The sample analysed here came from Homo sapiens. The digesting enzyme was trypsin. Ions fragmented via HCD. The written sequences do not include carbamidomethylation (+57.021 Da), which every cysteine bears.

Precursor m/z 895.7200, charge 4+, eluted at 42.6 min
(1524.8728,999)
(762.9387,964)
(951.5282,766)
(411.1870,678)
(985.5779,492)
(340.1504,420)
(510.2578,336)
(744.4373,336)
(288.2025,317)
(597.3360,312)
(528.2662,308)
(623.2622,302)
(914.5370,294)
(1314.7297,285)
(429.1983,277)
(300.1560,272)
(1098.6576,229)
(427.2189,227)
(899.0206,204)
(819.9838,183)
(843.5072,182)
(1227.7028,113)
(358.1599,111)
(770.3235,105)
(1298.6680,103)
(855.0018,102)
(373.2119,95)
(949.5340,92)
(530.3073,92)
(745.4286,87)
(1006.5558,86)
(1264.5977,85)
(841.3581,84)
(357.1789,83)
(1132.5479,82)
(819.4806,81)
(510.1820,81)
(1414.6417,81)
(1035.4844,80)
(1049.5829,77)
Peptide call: EVEAVIPDHCIFASNTSALPISEIAAVSKRPEK with an M+1 precursor
Conf.: 0.90
Could also be: none
PTMs: only the fixed ones; Molecular formula: C157H256N42O51S; Monoisotopic mass: 3577.8450 Da; Source protein: Trifunctional enzyme subunit alpha, mitochondrial (HADHA, P40939); Location: 461-493; Precursor neutral mass: 3578.851 Da (M+1 peak); Order not fixed by the main ion series: E1-E3, I6-A13, S14-S17, P20-I21, S28-R30, P31-K33
Fragment annotation:
| m/z | ion |
|---|---|
| 300.1560 | VEA internal |
| 340.1504 | b3-H2O |
| 358.1599 | b3 |
| 373.2119 | y3 |
| 411.1870 | b4-H2O |
| 427.2189 | PISE internal |
| 429.1983 | b4 |
| 510.2578 | b5-H2O |
| 528.2662 | b5 |
| 623.2622 | PDHCI internal |
| 744.4373 | y6 |
| 762.9387 | y14++ |
| 770.3235 | PDHCIF internal |
| 819.4806 | y15++ |
| 819.9838 | y15++ iso1 |
| 843.5072 | y7 |
| 855.0018 | y16++ |
| 914.5370 | y8 |
| 985.5779 | y9 |
| 1049.5829 | y20++ |
| 1098.6576 | y10 |
| 1227.7028 | y11 |
| 1314.7297 | y12 |
| 1524.8728 | y14 |